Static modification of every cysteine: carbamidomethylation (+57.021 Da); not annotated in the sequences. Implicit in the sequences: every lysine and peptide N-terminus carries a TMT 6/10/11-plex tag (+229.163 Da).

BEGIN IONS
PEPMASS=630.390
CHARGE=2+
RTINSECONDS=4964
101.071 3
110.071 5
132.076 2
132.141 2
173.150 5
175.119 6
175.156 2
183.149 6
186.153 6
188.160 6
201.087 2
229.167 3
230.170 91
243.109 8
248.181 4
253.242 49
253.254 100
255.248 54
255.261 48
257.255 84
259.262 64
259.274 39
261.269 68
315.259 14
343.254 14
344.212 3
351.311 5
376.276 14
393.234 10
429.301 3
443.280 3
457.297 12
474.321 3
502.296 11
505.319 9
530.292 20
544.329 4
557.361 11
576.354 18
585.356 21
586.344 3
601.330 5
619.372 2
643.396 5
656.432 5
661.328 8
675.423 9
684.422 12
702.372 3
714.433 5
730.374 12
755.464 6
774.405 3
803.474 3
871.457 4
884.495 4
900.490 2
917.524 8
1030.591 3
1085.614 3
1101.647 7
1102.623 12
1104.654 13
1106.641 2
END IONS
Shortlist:
#1 LNQVAEK, 99%
Mods: only the fixed ones
Molecular formula: C50[13C]8H100N12[15N]2O16
Calculated monoisotopic mass: 1258.7651 Da
Intensity explained: 28%
Cleavages seen: 6 of 6
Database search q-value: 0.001
Precursor neutral mass: 1258.765 Da
Peak identities: 101.071 (Q immonium); 230.170 (intact tag); 315.259 (a1); 343.254 (b1); 376.276 (y1); 393.234 (y5-H2O++); 429.301 (a2); 457.297 (b2); 505.319 (y2); 557.361 (a3); 576.354 (y3); 585.356 (b3); 656.432 (a4); 675.423 (y4); 684.422 (b4); 755.464 (b5); 803.474 (y5); 884.495 (b6); 900.490 (y6-NH3); 917.524 (y6)

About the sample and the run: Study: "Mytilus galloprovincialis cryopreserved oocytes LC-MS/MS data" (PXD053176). Sample species: Mytilus galloprovincialis. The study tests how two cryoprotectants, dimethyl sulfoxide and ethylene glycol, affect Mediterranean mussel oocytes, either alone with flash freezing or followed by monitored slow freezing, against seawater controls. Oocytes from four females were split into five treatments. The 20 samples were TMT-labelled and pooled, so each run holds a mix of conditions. Experimental condition: material: oocytes; multiplexed conditions: seawater control, DMSO 1.5 M, ethylene glycol 1.5 M, each cryoprotectant with flash freezing or monitored slow freezing; fraction: 5. The protease used was trypsin. Spectra were acquired on LTQ Orbitrap Elite.